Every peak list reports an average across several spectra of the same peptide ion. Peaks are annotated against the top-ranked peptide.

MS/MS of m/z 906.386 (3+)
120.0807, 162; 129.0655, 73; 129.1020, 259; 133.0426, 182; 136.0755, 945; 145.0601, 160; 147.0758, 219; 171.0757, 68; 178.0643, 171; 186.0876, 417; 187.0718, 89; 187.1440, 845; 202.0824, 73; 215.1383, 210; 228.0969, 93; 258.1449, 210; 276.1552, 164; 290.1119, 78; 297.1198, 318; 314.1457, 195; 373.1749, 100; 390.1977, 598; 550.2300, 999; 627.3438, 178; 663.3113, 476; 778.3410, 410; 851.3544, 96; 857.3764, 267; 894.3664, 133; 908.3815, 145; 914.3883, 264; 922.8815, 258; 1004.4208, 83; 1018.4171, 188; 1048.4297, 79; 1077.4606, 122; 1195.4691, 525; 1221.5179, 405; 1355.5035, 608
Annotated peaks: y2 at 276.1552, y3 at 390.1977, y4 at 550.2300, y5 at 663.3113, y6 at 778.3410, y9 at 1195.4691, y10 at 1355.5035, b2 at 215.1383, b6 at 627.3438, y1-H2O at 129.1020, y2-H2O at 258.1449, y3-NH3 at 373.1749, y8-NH3 at 1018.4171, a2 at 187.1440, int(SG) at 145.0601, int(QG) at 186.0876, int(QGQ) at 314.1457, C(cam) immonium at 133.0426
Interpretation: TLQGQVSSGTSSTQC(cam)C(cam)QEDLC(cam)NEK
Confidence in the match: probable, 90%
Modified residues: carbamidomethylation on C15, carbamidomethylation on C16 and carbamidomethylation on C21 | Chemical formula: C104H173N33O46S3 | Backbone bonds with an ion: 9 of 23 | Species: Homo sapiens | Order not fixed by the main ion series: T1-L2, Q3-V6, S7-Q14, C16-E18, E23-K24

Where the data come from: The sample originates from Homo sapiens. Spectra were acquired by HCD fragmentation.